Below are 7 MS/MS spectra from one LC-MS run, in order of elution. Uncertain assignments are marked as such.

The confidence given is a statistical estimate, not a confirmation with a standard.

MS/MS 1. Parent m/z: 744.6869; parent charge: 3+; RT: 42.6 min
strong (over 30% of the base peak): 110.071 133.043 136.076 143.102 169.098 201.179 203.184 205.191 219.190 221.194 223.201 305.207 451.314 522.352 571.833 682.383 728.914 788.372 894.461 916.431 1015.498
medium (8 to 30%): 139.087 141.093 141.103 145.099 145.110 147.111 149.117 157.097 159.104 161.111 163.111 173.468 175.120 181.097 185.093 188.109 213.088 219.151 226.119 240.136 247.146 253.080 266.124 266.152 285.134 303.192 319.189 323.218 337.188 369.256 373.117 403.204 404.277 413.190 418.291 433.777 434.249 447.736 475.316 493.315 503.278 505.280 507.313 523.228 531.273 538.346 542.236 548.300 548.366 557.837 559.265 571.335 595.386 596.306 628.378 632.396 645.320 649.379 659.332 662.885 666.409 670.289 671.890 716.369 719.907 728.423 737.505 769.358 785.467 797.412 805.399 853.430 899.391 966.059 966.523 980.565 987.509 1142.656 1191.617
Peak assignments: 451.31 (y1), 136.08 (immonium Y), 916.43 (b7), 894.46 (y5), 133.04 (immonium C(cam)), 110.07 (immonium H), 682.38 (y3), 522.35 (y2), 1015.50 (b8), 788.37 (b6), 659.33 (b5), 797.41 (y4), 373.12 (int C[Carbamidomethyl]PD), 219.15 (a2), 531.27 (b4), 447.74 (y5²⁺), 413.19 (int FHQ), 503.28 (a4), 523.23 (int HQEQ), 987.51 (a8), 542.24 (int FHQE), 247.15 (b2), 899.39 (b7-NH3)
What it could be:
  FVFHQEQVYC[Carbamidomethyl]PDC[Carbamidomethyl]AK[iTRAQ8plex] (99%)
Precursor mass error: -2.6 ppm
Explained intensity: 33%
Neutral mass: 2231.039 Da

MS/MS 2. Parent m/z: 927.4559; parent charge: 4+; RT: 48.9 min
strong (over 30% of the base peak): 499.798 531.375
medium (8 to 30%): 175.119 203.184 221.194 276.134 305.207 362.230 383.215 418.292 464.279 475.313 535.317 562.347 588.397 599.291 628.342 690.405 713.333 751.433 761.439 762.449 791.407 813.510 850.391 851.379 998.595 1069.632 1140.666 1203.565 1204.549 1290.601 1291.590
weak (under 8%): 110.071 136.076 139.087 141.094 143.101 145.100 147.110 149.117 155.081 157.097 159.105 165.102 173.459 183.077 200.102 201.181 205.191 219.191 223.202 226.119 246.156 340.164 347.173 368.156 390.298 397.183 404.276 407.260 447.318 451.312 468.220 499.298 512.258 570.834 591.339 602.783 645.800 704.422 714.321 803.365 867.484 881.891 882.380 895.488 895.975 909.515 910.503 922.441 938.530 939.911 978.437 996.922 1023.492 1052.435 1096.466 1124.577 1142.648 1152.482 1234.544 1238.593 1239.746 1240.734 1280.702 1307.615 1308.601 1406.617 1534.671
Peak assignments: 531.38 (b2), 418.29 (b1), 588.40 (b3), 1140.67 (b9), 175.12 (y1), 1203.57 (y10), 599.29 (y5), 813.51 (b5), 1069.63 (b8), 383.22 (y3), 850.39 (y7), 998.60 (b7), 713.33 (y6), 1290.60 (y11), 1096.47 (y20²⁺), 1239.75 (b10), 939.91 (y17²⁺), 803.37 (y14²⁺), 645.80 (y11²⁺), 246.16 (y2), 397.18 (int GPQN), 340.16 (int PQN), 882.38 (y16²⁺), 1052.44 (y19-NH3²⁺), 978.44 (y8), 110.07 (immonium H), 996.92 (y18²⁺), 347.17 (int FQA), 512.26 (y4), 390.30 (a1), 1534.67 (y13)
What it could be:
  [iTRAQ8plex]-LLGPQNAAAVFQAQNDSAAQ[Deamidated]DSPQQHNSEHAR selected as M+1 (55%)
  [iTRAQ8plex]-LLGPQNAAAVFQAQN[Deamidated]DSAAQDSPQQHNSEHAR selected as M+1 (10%)
  [iTRAQ8plex]-LLGPQNAAAVFQAQNDSAAQDSPQQHNSEHAR selected as M+2 (10%)
  [iTRAQ8plex]-LLGPQNAAAVFQAQNDSAAQDSPQ[Deamidated]QHNSEHAR selected as M+1 (10%)
The 1 Da shift has two readings: isotope or deamidation.
Neutral mass: 3705.794 Da (M+1 peak)

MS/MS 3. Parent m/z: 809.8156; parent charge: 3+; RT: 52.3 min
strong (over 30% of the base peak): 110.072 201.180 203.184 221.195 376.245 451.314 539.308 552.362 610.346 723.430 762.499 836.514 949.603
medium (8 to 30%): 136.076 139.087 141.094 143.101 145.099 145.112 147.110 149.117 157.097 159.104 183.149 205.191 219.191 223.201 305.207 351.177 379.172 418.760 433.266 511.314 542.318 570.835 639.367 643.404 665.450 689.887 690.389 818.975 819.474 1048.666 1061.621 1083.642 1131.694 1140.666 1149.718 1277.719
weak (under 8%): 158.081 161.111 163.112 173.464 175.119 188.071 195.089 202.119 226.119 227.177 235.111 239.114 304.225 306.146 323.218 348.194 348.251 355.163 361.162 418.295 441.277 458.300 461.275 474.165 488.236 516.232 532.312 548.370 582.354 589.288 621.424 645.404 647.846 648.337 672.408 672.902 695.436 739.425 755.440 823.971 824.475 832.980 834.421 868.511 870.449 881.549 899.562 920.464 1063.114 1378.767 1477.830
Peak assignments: 762.50 (y4), 376.25 (b1), 836.51 (b5), 723.43 (b4), 610.35 (b3), 110.07 (immonium H), 451.31 (y1), 949.60 (b6), 539.31 (b2), 552.36 (y2), 1140.67 (y8), 570.84 (y8²⁺), 1048.67 (b7), 1083.64 (y7), 136.08 (immonium Y), 639.37 (y9²⁺), 1131.69 (b8-H2O), 379.17 (int HGPS), 690.39 (y10²⁺ isotope), 511.31 (a2), 1277.72 (y9), 665.45 (y3), 542.32 (y7²⁺), 1149.72 (b8), 689.89 (y10²⁺), 1378.77 (y10), 672.41 (b10²⁺), 824.48 (b13-H2O²⁺ isotope), 348.25 (a1), 899.56 (y5), 582.35 (a3), 755.44 (b12-H2O²⁺), 695.44 (a4), 832.98 (b13²⁺), 195.09 (int HG), 441.28 (y5-H2O²⁺), 461.28 (int YAIL), 881.55 (y5-H2O), 1477.83 (y11), 823.97 (b13-H2O²⁺), 239.11 (int TH), 739.43 (y11²⁺)
What it could be:
  [iTRAQ8plex]-AYAILLVTHGPSHPITK[iTRAQ8plex] selected as M+1 (99%)
Explained intensity: 57%
Neutral mass: 2426.425 Da (M+1 peak)

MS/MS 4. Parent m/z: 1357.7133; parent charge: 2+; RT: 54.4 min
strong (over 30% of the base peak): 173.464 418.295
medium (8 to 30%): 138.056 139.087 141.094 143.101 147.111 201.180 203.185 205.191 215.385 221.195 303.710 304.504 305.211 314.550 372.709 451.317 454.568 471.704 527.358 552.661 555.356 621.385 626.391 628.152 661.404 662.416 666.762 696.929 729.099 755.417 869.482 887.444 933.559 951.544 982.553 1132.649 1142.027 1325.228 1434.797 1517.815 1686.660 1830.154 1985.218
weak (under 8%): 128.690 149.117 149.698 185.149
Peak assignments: 418.30 (b1), 555.36 (b2), 1132.65 (y8-CH4SO), 305.21 (whole tag), 626.39 (b3), 869.48 (b5), 451.32 (y1), 621.39 (y3-CH4SO), 982.55 (b6), 1325.23 (p-CH4SO²⁺), 887.44 (y5), 527.36 (a2)
What it could be:
  [iTRAQ8plex]-IHAENLYGISDPLVSDSM[Oxidation]K[iTRAQ8plex] selected as M+1 (90%)
Explained intensity: 31%
Neutral mass: 2713.412 Da (M+1 peak)

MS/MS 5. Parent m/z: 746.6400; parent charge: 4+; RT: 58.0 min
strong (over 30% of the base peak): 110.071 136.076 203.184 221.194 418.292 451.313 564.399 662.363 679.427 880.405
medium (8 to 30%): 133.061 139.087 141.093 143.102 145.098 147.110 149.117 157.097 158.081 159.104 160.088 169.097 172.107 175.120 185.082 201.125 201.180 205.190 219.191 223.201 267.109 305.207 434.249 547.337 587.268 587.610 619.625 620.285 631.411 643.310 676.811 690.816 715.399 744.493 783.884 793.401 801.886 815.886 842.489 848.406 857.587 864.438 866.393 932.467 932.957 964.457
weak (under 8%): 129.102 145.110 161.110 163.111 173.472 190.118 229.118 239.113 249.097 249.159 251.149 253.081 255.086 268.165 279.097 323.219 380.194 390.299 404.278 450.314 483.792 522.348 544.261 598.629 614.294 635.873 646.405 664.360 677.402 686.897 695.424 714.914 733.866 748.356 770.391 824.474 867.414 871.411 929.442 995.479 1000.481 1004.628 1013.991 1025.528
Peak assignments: 451.31 (y1), 136.08 (immonium Y), 679.43 (y3), 564.40 (y2), 880.41 (b12²⁺), 110.07 (immonium H), 662.36 (b3), 418.29 (b1), 619.63 (b13³⁺), 842.49 (y4), 864.44 (b5), 815.89 (b11²⁺), 547.34 (b2), 169.10 (int PA), 793.40 (b4), 267.11 (int HE), 690.82 (b9²⁺), 964.46 (b14²⁺), 643.31 (b14³⁺), 587.27 (b12³⁺), 268.17 (int PAV), 1013.99 (b15²⁺), 995.48 (b6), 871.41 (b12-H2O²⁺), 229.12 (int N[Deamidated]L), 390.30 (a1), 279.10 (int YN[Deamidated]), 380.19 (int LHE), 249.10 (int HE-H2O), 251.15 (int HL), 544.26 (b11³⁺), 824.47 (y4-H2O), 239.11 (int TH)
What it could be:
  [iTRAQ8plex]-IEDMAMM[Oxidation]THLHEPAVLYN[Deamidated]LK[iTRAQ8plex] selected as M+2 (90%)
Explained intensity: 49%
Neutral mass: 2982.531 Da (M+2 peak)

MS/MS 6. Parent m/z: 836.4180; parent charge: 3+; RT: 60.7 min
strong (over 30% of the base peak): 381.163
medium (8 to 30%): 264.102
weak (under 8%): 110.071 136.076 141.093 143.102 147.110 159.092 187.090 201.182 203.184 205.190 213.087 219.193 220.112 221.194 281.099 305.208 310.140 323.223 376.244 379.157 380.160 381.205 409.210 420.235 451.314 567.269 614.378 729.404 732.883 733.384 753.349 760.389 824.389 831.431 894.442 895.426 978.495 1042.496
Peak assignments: 420.24 (b1), 895.43 (b5), 451.31 (y1), 614.38 (y2), 1042.50 (b6), 733.38 (y11²⁺ isotope), 729.40 (y3), 732.88 (y11²⁺), 831.43 (b5-CH4SO), 567.27 (b2), 824.39 (b4), 136.08 (immonium Y), 978.50 (b6-CH4SO), 159.09 (immonium W), 753.35 (b3), 760.39 (b4-CH4SO)
What it could be:
  [iTRAQ8plex]-N[Deamidated]M[Oxidation]WAAFPPDVGGNVDYK[iTRAQ8plex] selected as M+1 (50%)
Neutral mass: 2506.232 Da (M+1 peak)

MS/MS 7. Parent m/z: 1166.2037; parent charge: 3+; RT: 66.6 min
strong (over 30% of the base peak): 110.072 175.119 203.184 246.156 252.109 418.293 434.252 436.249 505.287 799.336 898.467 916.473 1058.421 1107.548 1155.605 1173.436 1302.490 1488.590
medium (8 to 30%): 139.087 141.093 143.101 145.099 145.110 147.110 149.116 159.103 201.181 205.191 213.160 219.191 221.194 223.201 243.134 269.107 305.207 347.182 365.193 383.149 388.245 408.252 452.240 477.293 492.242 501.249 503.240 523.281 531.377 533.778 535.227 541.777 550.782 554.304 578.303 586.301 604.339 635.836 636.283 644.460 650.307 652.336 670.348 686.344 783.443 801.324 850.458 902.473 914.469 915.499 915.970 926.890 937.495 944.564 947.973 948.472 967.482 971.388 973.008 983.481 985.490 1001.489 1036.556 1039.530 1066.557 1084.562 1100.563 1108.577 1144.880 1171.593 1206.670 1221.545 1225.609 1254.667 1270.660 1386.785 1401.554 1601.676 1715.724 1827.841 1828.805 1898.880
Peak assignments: 110.07 (immonium H), 799.34 (y6), 1058.42 (y9), 1488.59 (y13), 246.16 (y2), 175.12 (y1), 436.25 (b1), 1155.61 (b8), 1302.49 (y11), 252.11 (int HN), 1173.44 (y10), 898.47 (b5), 1401.55 (y12), 985.49 (b6), 1254.67 (b9), 1601.68 (y14), 670.35 (b3), 971.39 (y8), 1715.72 (y15), 1084.56 (b7), 948.47 (b14²⁺ isotope), 967.48 (b6-H2O), 523.28 (b2), 535.23 (y4), 926.89 (y16²⁺), 947.97 (b14²⁺), 636.28 (y5), 783.44 (b4), 243.13 (int LE), 1066.56 (b7-H2O), 408.25 (a1), 1039.53 (b16-NH3²⁺), 365.19 (int HNL), 213.16 (int VL), 652.34 (b3-H2O)
What it could be:
  [iTRAQ8plex]-MSFLDSVAVLEM[Oxidation]HNLSVEDSGDYTC[Carbamidomethyl]EAR selected as M+1 (98%)
Explained intensity: 47%
Neutral mass: 3495.589 Da (M+1 peak)

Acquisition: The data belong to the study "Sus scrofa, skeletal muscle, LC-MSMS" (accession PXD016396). Sample origin: Sus scrofa domesticus. Muscle lysed in SDS/urea buffer with PMSF, reduced with TCEP, alkylated with iodoacetamide, trypsin digested, iTRAQ 8-plex labelled, pooled and fractionated; nano-LC-MS/MS on an Orbitrap instrument. The sample: run type: fraction series; strain: Duroc x Landrace x Large White crossbred; material: longissimus dorsi skeletal muscle; multiplexed diets: control (1.31% lysine), lysine deficiency (0.83% lysine), lysine rescue, pooled reference; fraction: 14. The proteins underwent trypsin digestion. Instrument: Orbitrap Fusion (fragmentation by HCD).